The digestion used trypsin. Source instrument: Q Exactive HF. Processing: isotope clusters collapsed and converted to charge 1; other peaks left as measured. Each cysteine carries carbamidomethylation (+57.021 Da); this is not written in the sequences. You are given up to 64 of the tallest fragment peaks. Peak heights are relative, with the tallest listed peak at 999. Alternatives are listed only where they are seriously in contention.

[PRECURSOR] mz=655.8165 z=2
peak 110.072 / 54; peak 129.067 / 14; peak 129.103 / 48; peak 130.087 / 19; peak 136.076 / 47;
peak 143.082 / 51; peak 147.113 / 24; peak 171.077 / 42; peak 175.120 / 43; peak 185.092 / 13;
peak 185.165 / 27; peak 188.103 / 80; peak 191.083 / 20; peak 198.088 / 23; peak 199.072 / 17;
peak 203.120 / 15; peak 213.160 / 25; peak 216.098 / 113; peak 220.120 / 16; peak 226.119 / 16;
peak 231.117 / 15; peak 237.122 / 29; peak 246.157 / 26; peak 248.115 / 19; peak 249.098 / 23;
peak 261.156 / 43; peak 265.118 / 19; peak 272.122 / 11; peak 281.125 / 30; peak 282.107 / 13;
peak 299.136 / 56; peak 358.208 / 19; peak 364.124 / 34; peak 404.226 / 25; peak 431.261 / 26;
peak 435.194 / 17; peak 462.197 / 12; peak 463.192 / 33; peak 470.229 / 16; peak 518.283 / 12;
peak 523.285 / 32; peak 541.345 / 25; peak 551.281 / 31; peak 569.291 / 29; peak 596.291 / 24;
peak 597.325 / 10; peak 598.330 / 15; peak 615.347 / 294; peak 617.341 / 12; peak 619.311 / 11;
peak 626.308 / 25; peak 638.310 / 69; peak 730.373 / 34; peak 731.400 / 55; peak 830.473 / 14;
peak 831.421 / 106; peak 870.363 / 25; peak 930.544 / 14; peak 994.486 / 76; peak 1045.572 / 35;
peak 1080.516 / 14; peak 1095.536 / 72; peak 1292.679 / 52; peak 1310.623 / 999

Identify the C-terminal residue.
The residue is lysine (K).

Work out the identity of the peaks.
147.11 is y1 +K | 261.16 is y2 +N | 431.26 is y4 +GL | 615.35 is y6 +PS | 730.37 is y7 +D | 831.42 is y8 +T | 994.49 is y9 +Y | 1095.54 is y10 +T | 216.10 is b2 +NT | 129.10 is y1-H2O | 130.09 is y1-NH3 | 198.09 is b2-H2O | 199.07 is b2-NH3 | 299.14 is b3-H2O | 462.20 is b4-H2O | 188.10 is a2 | 1310.62 is prec | 136.08 is immonium Y

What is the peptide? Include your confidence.
NTTYTDPSGLNK
Match confidence: confident, 99%

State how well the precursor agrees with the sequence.
The calculated m/z comes out at 655.8148, for an error of +2.6 ppm.